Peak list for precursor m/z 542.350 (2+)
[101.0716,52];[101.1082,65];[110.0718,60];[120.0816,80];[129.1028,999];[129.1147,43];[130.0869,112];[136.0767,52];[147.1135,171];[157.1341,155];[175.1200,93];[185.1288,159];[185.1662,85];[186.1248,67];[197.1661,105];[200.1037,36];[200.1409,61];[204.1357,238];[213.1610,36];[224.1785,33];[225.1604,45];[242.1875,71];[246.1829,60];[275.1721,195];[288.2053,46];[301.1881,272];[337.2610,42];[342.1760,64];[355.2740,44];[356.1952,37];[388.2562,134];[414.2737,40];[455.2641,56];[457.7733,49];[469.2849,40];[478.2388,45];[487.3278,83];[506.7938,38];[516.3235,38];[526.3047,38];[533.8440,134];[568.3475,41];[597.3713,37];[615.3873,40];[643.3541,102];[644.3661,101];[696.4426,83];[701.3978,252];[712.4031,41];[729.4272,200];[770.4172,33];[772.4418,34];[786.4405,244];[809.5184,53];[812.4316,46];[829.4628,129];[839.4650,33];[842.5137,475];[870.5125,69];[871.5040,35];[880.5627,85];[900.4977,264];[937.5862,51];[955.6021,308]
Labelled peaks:
129.1028	y1-H2O
842.5137	y8
955.6021	y9
204.1357	y2
729.4272	y7
275.1721	y3
147.1135	y1
388.2562	y4
533.8440	precursor-NH3++
130.0869	y1-NH3
880.5627	b8
487.3278	y5
696.4426	b6
242.1875	b2
186.1248	y2-H2O
101.1082	a1
342.1760	int. NQV
455.2641	int. LNQV
809.5184	b7
101.0716	Imm-Q
937.5862	b9
225.1604	b2-NH3
355.2740	b3
337.2610	b3-H2O
712.4031	y7-NH3
615.3873	y6
597.3713	b5
356.1952	int. LNQ
224.1785	b2-H2O
Putative peptide: KLLNQVLAGK (99%)
Mods: none
Molecular formula: C49H90N14O13
Share of listed intensity explained: 57%
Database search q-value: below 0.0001
Observed mass: 1082.685 Da
Residues the ladder does not order: none

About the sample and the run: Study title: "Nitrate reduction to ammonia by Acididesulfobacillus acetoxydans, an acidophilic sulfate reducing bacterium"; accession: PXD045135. Species sampled: Acididesulfobacillus acetoxydans. The sample: strain: DSM 29876; material: cells; medium: anoxic basal medium with glycerol and yeast extract; time: mid-exponential phase; treatment: nitrate as electron acceptor (20 mM nitrate). Peptides were produced with trypsin as the protease. The fragmentation method was HCD, and the measurements were made on Orbitrap Exploris 480.